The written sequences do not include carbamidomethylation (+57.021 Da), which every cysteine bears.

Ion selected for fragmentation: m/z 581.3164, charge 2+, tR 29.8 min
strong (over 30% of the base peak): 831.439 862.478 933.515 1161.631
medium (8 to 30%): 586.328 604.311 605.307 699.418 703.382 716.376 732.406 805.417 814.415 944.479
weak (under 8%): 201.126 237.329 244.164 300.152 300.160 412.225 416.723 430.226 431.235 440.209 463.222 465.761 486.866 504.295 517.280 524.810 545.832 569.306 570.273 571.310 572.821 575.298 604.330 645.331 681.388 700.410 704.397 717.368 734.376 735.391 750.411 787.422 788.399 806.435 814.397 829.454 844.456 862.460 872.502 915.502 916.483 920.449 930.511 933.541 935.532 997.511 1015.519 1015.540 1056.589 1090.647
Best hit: DIAYLRPDAK (near certain)
Modifications: none
Mass error: -0.6 ppm
Explained intensity: 55%
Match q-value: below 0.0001
Protein: S-adenosylmethionine synthase (metK, A0A3M7LEA7)
Species: Chryseobacterium nematophagum
Peak identities:
a2 201.126
b3 300.152
y4-H2O 412.225
y4 430.226
b4 463.222
int AYLR 504.295
y5-NH3 569.306
y5 586.328
y6 699.418
b6 732.406
b7 829.454
y7-H2O 844.456
y7 862.478
y8-H2O 915.502
y8-NH3 916.483
y8 933.515
b8 944.479
b9-H2O 997.511
b9 1015.519
precursor 1161.631
Looks chimeric with: ETVQVSCLPK [z=2] - y2 244.164, y4 517.280, y5 604.311, y6 703.382, y7 831.439, y8 930.511

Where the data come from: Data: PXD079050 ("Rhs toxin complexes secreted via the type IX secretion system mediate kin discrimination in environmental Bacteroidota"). The sample is from Chryseobacterium nematophagum. Sample conditions: material: culture supernatant (secreted proteins); genotype: wild type; time: overnight culture; extract: TCA precipitation. Proteolysis: trypsin. The instrument was timsTOF HT.